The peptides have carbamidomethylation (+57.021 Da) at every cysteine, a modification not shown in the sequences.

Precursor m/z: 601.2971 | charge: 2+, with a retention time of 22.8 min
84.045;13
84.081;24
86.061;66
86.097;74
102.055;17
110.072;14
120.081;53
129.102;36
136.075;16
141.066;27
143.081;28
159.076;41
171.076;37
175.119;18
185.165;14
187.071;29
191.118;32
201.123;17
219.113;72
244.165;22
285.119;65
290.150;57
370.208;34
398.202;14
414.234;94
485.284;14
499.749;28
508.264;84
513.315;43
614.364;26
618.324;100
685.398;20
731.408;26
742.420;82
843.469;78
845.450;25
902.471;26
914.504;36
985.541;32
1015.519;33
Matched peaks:
ion	m/z
y(2)	244.165
y(4)	414.234
y(6)	618.324
y(7)	731.408
y(8)	845.450
y(9)	902.471
y(10)	1015.519
y(10)^2	508.264
b(2)	187.071
y(1)-18	129.102
y(10)-17^2	499.749
a(2)	159.076
int P[Oxidation]G-28	143.081
int P[Oxidation]G	171.076
int P[Oxidation]GN	285.119
int P[Oxidation]GNI	398.202
immonium E-18	84.045
immonium K-17	84.081
immonium L/I	86.097
immonium E	102.055
immonium F	120.081
Peptide matches:
  GEP[Oxidation]GNIGFP[Oxidation]GPK	favoured
Precursor neutral mass: 1200.580 Da

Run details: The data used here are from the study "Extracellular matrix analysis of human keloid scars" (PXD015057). Species: Homo sapiens. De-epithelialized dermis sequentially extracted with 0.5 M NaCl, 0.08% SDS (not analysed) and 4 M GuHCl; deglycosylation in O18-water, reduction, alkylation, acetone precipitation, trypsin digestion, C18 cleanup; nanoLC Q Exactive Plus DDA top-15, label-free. Conditions of this sample: material: dermis (de-epithelialized skin); extract: 0.5 M sodium chloride (loosely bound ECM fraction). The protease used was trypsin.